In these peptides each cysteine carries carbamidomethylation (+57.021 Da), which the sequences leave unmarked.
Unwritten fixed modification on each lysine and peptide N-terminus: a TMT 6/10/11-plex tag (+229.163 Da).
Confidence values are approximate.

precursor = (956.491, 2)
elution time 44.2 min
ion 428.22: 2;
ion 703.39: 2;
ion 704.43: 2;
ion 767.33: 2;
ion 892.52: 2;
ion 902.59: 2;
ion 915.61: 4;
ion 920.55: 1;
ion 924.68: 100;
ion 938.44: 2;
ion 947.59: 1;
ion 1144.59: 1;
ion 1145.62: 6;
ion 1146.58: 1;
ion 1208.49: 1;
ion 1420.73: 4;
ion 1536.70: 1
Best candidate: M[Oxidation]DSSTPQSEGGTIK
Match probability: 0.90
Mods: oxidation on M1
Elemental formula: C73[13C]8H136N18[15N]2O30S
Monoisotopic mass: 1910.9661 Da
Backbone bonds with an ion: 5 of 13
Source protein: Lysine-specific demethylase 3B (Kdm3b, Q6ZPY7)
Location: 253-266
Termini: one end was not made by the enzyme
Order taken from the database: M1-D2, S3-T5, P6-Q7, S8-E9, G10-I13
Explained peaks: 1145.62 -> y9+, 1420.73 -> y12+, 704.43 -> y5+, 767.33 -> b5+, 1146.58 -> y9+ 13C, 1536.70 -> b13+, 920.55 -> y7+, 1208.49 -> b9+

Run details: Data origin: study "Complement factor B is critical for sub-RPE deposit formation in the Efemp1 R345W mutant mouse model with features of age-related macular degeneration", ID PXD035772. Derived from Mus musculus. Cleavage enzyme: trypsin. Instrument: Orbitrap Fusion Lumos; fragmentation: CID. Expect fragment mass errors of up to 0.5 m/z.